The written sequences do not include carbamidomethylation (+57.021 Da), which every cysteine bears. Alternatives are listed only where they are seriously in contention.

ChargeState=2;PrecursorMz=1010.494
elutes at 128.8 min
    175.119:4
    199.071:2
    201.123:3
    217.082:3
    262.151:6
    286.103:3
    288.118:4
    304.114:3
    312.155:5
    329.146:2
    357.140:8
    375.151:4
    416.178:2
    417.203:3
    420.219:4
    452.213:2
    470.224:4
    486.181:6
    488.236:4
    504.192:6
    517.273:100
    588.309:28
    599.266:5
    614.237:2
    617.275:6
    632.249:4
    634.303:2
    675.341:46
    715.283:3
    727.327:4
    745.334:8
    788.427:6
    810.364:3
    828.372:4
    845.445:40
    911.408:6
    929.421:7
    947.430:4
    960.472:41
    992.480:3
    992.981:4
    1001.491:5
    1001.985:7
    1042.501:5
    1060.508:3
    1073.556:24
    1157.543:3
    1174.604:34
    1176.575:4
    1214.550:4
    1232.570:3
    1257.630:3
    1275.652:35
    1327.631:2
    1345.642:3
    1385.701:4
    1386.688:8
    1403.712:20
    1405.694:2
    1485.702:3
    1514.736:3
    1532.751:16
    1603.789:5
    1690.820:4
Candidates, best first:
1) ISESAEQTTLDGLSAPGTSR | 99%
Modified residues: none | Elemental formula: C82H138N24O35 | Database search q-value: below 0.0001 | Stretches of unproven order: I1-S2, G17-T18
Marked peaks: {"y1": 175.119, "y2": 262.151, "y4": 420.219, "y5": 517.273, "y6": 588.309, "y7": 675.341, "y8": 788.427, "y9": 845.445, "y10": 960.472, "y11": 1073.556, "y12": 1174.604, "y13": 1275.652, "y14": 1403.712, "y15": 1532.751, "y16": 1603.789, "y17": 1690.820, "b2": 201.123, "b5": 488.236, "b6": 617.275, "b7": 745.334, "b9": 947.430, "b10": 1060.508, "b12": 1232.570, "b13": 1345.642, "y13-H2O": 1257.630, "y14-H2O": 1385.701, "y14-NH3": 1386.688, "y15-H2O": 1514.736, "b3-H2O": 312.155, "b5-H2O": 470.224, "b6-H2O": 599.266, "b7-H2O": 727.327, "b8-H2O": 828.372, "b9-H2O": 929.421, "b10-H2O": 1042.501, "b12-H2O": 1214.550, "b13-H2O": 1327.631, "b15-H2O": 1485.702, "precursor-H2O 2+": 1001.491, "precursor-NH3 2+": 1001.985, "int SE-H2O": 199.071, "int SE": 217.082, "int SES-H2O": 286.103, "int ESA": 288.118, "int SES": 304.114, "int AEQ": 329.146, "int SESA": 375.151, "int SAEQ": 416.178}

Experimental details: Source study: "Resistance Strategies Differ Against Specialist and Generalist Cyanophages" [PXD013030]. Experimental condition: organism: Synechococcus; treatment: cyanophage infection. Proteins were subjected to digestion with trypsin. Instrument: Q Exactive, HCD.